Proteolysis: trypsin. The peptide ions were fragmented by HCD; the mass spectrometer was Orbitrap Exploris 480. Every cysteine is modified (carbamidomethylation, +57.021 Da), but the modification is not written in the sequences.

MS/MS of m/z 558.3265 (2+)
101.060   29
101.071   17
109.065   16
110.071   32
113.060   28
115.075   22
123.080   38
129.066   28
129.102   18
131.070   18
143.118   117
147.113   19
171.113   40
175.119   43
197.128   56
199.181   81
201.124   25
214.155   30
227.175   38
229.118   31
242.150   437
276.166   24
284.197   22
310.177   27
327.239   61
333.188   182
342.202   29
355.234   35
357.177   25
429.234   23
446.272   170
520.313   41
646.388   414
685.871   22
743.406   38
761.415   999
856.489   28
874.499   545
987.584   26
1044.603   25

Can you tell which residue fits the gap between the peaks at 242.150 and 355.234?
The step is 113.084; leucine or isoleucine (L/I) has residue mass 113.084 and matches it.

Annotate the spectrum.
| m/z | ion |
|---|---|
| 175.12 | y1 +R |
| 276.17 | y2 +T |
| 333.19 | y3 +G |
| 446.27 | y4 +L |
| 646.39 | y6 +SL |
| 761.42 | y7 +D |
| 874.50 | y8 +L |
| 987.58 | y9 +L |
| 1044.60 | y10 +G |
| 129.07 | b2 +AG |
| 242.15 | b3 +L |
| 355.23 | b4 +L |
| 743.41 | y7-H2O |
| 856.49 | y8-H2O |
| 101.07 | a2 |
| 214.16 | a3 |
| 327.24 | a4 |
| 143.12 | internal-GL-CO |
| 171.11 | internal-GL |
| 199.18 | internal-LL-CO |
| 201.12 | internal-SL |
| 227.18 | internal-LL |
| 229.12 | internal-LD |
| 284.20 | internal-GLL |
| 342.20 | internal-LLD |
| 429.23 | internal-LLDS |

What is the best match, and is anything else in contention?
AGLLDSLLGTR - 99%

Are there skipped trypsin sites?
There are none.

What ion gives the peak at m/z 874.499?
m/z: 874.499 | Ion: y8 | Description: the last 8 residues (LDSLLGTR), charge 1+